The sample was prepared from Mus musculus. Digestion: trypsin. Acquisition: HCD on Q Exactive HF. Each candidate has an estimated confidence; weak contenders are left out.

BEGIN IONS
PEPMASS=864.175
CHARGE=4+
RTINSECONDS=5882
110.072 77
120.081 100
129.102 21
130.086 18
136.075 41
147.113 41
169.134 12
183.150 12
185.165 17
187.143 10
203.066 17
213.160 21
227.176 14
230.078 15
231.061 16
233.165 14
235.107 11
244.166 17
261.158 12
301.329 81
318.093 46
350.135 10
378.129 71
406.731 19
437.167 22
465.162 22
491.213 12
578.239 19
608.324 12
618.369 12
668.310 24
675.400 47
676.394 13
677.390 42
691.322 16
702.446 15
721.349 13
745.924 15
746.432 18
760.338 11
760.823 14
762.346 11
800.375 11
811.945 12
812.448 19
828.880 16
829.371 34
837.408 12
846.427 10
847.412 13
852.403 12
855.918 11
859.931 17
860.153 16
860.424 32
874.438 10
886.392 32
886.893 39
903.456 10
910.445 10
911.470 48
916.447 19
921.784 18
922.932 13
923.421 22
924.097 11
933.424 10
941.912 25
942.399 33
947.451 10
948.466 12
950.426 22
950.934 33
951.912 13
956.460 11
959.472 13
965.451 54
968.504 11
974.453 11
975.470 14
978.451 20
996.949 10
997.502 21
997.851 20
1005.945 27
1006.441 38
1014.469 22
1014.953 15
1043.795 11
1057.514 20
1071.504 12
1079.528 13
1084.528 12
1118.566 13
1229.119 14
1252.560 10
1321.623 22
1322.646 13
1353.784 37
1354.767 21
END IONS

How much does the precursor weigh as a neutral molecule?
M = (m/z − 1.00728) × 4 = 3452.671 Da.

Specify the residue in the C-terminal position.
Lysine (K)

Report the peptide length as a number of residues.
The peptide is 31 residues long.

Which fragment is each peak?
| m/z | ion |
|---|---|
| 110.072 | imm H |
| 120.081 | imm F |
| 129.102 | y1-H2O |
| 130.086 | y1-NH3 |
| 136.075 | imm Y |
| 147.113 | y1 |
| 203.066 | b2 |
| 261.158 | y4++ |
| 318.093 | b3 |
| 378.129 | int. DDF |
| 406.731 | y7++ |
| 437.167 | a4 |
| 465.162 | b4 |
| 491.213 | int. DDFL |
| 578.239 | b5 |
| 618.369 | y5 |
| 675.400 | y6 |
| 677.390 | y12++ |
| 691.322 | b6 |
| 745.924 | y13++ |
| 746.432 | y13++ isotope |
| 760.338 | b14++ |
| 812.448 | y7 |
| 852.403 | b16++ |
| 859.931 | precursor-NH3++++ |
| 911.470 | y16++ |
| 921.784 | y25+++ |
| 959.472 | y26+++ |
| 978.451 | b27+++ |
| 1084.528 | y29+++ |
| 1321.623 | b24++ |
| 1353.784 | y12 |

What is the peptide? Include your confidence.
#1 SDDFLLGNHGYDNALAEMHPIFLAHGPAFRK (very strong, 99%)

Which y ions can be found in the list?
y1, y4, y5, y6, y7, y12, y13, y16, y25, y26 and y29.

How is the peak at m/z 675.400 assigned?
Identity of m/z 675.400: y6 - the last 6 residues (GPAFRK), charge 1+.

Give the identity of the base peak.
The ion at m/z 120.081 is imm F, corresponding to the immonium ion of phenylalanine.

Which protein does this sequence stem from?
Ectonucleotide pyrophosphatase/phosphodiesterase family member 5 (Enpp5, Q9EQG7), residues 331 to 361.